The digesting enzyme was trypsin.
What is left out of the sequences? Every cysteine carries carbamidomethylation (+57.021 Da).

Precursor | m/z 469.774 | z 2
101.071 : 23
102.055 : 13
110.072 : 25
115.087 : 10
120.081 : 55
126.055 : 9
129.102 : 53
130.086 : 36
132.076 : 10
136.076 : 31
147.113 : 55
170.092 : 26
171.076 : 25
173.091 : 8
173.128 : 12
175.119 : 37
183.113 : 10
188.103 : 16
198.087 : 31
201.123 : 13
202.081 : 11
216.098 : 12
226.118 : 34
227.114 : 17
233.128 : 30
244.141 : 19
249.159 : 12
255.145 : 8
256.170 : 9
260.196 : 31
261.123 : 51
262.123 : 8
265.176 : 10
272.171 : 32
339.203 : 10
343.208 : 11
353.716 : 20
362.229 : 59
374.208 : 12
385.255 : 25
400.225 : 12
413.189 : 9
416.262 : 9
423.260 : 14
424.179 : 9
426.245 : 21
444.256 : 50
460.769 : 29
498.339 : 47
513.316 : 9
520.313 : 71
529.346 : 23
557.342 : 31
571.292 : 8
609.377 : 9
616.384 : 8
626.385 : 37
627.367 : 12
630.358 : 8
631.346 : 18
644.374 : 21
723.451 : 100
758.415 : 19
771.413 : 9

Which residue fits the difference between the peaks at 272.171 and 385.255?
The match is leucine or isoleucine (L/I): gap 113.084, residue mass 113.084.

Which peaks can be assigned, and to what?
m/z 101.071: a1
m/z 175.119: y1
m/z 188.103: a2
m/z 198.087: b2-H2O
m/z 216.098: b2
m/z 255.145: y2-NH3
m/z 272.171: y2
m/z 339.203: internal PQL
m/z 353.716: y6-NH3(2+)
m/z 362.229: y6(2+)
m/z 385.255: y3
m/z 424.179: b4-NH3
m/z 460.769: parent-H2O(2+)
m/z 498.339: y4
m/z 609.377: y5-NH3
m/z 723.451: y6

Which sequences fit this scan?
{"QSPQLLPR": "very strong"}
Apparently also in the isolation window: SRVTLSNQPYIK (3+, m/z 469.26): y1 147.113, b2 244.141, y2 260.196, b3 343.208, y3 423.260, b4 444.256, y4 520.313, b5 557.342, b6 644.374, b7 758.415